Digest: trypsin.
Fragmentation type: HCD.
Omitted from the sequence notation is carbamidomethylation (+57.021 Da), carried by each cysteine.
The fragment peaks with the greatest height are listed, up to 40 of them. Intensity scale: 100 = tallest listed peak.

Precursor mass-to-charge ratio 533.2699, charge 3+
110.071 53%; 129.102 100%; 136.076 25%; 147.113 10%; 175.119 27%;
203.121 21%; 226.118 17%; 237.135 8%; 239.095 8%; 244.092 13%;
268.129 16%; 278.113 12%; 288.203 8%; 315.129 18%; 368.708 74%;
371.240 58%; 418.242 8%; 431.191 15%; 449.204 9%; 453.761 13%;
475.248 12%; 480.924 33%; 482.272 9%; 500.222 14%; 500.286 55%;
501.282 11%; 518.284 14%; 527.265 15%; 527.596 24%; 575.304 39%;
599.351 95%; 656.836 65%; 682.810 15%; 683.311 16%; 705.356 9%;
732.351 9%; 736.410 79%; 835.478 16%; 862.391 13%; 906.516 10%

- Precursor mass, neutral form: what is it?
  A neutral mass of 1596.788 Da follows from (m/z − 1.00728) × 3.

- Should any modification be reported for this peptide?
  Yes, the peptide has acetylation on the N-terminus.

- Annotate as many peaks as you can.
  y1 +R: 175.119
y3 +PV: 371.240
y4 +E: 500.286
y5 +V: 599.351
y6 +H: 736.410
y6²⁺: 368.708
y7 +V: 835.478
y7²⁺: 418.242
y8 +A: 906.516
y8²⁺: 453.761
y9²⁺ +E: 518.284
y10²⁺ +N: 575.304
y11²⁺ +Y: 656.836
y12³⁺ +K: 480.924
b3 +(ac)-DKY: 449.204
b7: 862.391
y4-H2O: 482.272
b2-H2O: 268.129
b3-H2O: 431.191
precursor-H2O³⁺: 527.265
precursor-NH3³⁺: 527.596
internal VH: 237.135
internal NE: 244.092
internal YN: 278.113
internal NEA: 315.129
immonium H: 110.071
immonium Y: 136.076

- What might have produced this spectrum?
  (ac)-DKYNEAVHVEPVR
ID confidence: 99%
Other possibilities: none